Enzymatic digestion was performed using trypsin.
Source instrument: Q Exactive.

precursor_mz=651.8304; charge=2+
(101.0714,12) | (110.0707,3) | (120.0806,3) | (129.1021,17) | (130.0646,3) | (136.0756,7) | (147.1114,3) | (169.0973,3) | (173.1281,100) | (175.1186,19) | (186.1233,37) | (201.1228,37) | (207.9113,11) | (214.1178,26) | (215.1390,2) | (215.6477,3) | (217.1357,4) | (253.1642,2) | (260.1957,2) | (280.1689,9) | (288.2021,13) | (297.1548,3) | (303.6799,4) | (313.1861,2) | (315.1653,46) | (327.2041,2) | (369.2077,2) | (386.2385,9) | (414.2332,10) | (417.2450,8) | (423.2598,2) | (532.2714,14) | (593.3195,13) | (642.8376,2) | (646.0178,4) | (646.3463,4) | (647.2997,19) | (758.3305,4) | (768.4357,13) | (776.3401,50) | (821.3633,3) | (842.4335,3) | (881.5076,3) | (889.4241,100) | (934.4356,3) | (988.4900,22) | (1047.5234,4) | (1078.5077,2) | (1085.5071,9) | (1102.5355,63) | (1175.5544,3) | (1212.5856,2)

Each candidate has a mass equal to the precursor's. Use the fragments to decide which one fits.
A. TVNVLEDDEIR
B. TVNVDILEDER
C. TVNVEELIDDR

Final answer: A, TVNVLEDDEIR. Compare the matched b and y ions: 12 for A, 7 for B and 7 for C.

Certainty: confident
Matched peaks: {"173.1281": "a2+", "175.1186": "y1+", "186.1233": "VN-CO internal", "201.1228": "b2+", "214.1178": "VN internal", "288.2021": "y2+", "297.1548": "b3-H2O+", "313.1861": "VNV internal", "315.1653": "b3+", "327.2041": "NVL internal", "386.2385": "a4+", "414.2332": "b4+", "417.2450": "y3+", "532.2714": "y4+", "647.2997": "y5+", "758.3305": "y6-H2O+", "776.3401": "y6+", "889.4241": "y7+", "988.4900": "y8+", "1085.5071": "y9-NH3+", "1102.5355": "y9+"}